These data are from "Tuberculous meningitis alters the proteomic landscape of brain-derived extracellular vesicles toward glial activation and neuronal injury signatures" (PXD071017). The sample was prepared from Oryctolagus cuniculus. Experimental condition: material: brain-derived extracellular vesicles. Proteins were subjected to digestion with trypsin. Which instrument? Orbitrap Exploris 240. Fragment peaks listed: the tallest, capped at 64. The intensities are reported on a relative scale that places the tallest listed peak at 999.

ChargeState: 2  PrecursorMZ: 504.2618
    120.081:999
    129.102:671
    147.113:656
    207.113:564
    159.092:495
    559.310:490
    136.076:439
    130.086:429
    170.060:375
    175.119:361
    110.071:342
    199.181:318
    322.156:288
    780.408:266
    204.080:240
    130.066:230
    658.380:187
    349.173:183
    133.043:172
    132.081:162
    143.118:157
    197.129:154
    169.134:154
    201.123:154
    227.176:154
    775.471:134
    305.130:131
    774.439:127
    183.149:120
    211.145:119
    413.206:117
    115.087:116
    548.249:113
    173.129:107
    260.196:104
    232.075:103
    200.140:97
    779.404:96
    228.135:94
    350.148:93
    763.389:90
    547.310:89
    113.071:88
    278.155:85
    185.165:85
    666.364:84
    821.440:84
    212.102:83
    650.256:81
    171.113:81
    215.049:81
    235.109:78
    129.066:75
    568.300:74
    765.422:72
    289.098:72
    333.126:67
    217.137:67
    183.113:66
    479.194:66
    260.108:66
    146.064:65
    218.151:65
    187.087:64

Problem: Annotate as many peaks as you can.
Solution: y1 at 147.113 | y3 at 349.173 | y5 at 559.310 | y6 at 658.380 | y7 at 821.440 | b2 at 350.148 | y1-H2O at 129.102 | y1-NH3 at 130.086 | a2 at 322.156 | internal PLSD at 413.206 | imm(Y) at 136.076 | imm(W) at 159.092

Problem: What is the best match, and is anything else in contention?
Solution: WYVPLSDK
P(correct): 99%

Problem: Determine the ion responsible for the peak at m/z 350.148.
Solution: mz=350.148; ion=b2; description=the first 2 residues (WY), charge 1+

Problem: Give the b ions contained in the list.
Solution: b2.

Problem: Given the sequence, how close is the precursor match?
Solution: The expected m/z is 504.2635, making the error -3.3 ppm.

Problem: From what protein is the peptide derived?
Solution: AP complex subunit sigma (AP1S2, A0A5F9DSU2), residues 18 to 25.